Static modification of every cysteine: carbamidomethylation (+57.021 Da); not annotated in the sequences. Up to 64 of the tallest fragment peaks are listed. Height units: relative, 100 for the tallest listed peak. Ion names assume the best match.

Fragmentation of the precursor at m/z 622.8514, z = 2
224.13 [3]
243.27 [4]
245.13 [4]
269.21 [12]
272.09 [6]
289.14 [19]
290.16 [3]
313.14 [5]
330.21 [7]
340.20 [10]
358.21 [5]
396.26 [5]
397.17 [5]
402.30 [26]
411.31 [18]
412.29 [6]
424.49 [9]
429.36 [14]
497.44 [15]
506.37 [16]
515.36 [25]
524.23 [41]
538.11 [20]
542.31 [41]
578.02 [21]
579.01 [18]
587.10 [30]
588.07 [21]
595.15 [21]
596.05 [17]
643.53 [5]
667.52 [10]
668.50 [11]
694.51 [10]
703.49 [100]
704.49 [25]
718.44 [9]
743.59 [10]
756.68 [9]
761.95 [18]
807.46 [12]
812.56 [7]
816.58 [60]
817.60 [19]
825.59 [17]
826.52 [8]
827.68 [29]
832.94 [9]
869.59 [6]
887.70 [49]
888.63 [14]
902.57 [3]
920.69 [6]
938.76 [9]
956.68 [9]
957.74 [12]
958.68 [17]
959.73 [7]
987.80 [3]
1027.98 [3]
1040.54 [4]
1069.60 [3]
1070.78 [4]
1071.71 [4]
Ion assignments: {"703.49": "y6", "816.58": "y7", "887.70": "y8", "542.31": "b7", "402.30": "y3", "515.36": "y4", "704.49": "y6+i", "289.14": "y2", "817.60": "y7+i", "411.31": "b6-H2O", "825.59": "b10-H2O", "958.68": "y9", "497.44": "y4-H2O", "888.63": "y8+i", "429.36": "b6", "269.21": "b4-H2O", "340.20": "b5-H2O", "956.68": "b11", "826.52": "b10-H2O+i", "330.21": "a5", "959.73": "y9+i", "869.59": "y8-H2O", "358.21": "b5", "1070.78": "b12"}
Proposed sequence: AGSAAALSTLLNR, 0.99
Mods: none
Elemental formula: C52H93N17O18
Calculated mass: 1243.6884 Da
Intensity explained: 54%
Bond coverage: 8 of 12
Residues whose order the peaks leave open: A1-A4, S8-T9

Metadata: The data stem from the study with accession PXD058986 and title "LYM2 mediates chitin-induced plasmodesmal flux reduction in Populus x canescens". The material is from Populus tremula x Populus alba. The study asks whether poplar LYM2 paralogs and PcLYM2-2 splice variants are made as proteins and bind chitin. Leaf protein extracts of soil-grown grey poplar were enriched on chitin magnetic beads, and the pull-downs were separated by SDS-PAGE, digested in-gel and analysed by LC-MS/MS; there is no control group. The sample: strain: INRA 717-1B4; material: leaf; extract: chitin bead affinity pull-down, SDS-PAGE gel slice in-gel tryptic digest. enzyme=trypsin. Measurements were performed with LTQ Orbitrap Velos as the instrument. Expect fragment mass errors of up to 0.5 m/z.